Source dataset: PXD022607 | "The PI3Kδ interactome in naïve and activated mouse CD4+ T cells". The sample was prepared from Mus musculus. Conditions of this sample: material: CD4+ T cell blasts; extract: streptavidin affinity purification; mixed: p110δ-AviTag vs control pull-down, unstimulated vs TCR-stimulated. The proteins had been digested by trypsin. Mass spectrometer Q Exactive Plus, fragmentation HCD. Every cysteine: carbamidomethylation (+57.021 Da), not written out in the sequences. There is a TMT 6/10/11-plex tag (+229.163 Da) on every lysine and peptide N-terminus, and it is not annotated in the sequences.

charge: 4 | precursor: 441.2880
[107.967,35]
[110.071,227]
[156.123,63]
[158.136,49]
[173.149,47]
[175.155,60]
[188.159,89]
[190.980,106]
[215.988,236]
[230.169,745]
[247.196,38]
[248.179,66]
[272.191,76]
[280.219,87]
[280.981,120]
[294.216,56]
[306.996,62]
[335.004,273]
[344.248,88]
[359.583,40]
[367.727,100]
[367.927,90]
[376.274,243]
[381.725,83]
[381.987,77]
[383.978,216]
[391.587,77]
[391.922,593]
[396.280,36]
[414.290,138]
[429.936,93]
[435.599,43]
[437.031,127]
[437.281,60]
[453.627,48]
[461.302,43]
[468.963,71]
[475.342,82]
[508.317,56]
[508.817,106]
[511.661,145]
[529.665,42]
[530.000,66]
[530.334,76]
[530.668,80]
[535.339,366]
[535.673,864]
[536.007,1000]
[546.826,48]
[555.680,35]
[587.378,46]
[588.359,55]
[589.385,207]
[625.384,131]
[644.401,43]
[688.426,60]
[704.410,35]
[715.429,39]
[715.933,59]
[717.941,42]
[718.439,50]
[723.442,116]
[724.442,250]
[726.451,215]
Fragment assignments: tag ion 230.169, b4^3+ 391.922, y1 376.274, y3 589.385, parent-17^4+ 437.031, b5^3+ 429.936, y2 475.342, parent-17^4+ iso1 437.281, b1^2+ 294.216, y6^2+ 588.359, b4^2+ 587.378, b5^2+ 644.401, y4 704.410
Match: KNKDNVK [98%]
Formula: C67[13C]16H144N16[15N]4O20
Mass error: -3.1 ppm
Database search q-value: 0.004
From protein: Large ribosomal subunit protein eL38 (Rpl38, Q9JJI8)
Protein positions: 27-33
Organism: Mus musculus
Residues whose order the peaks leave open: N2-K3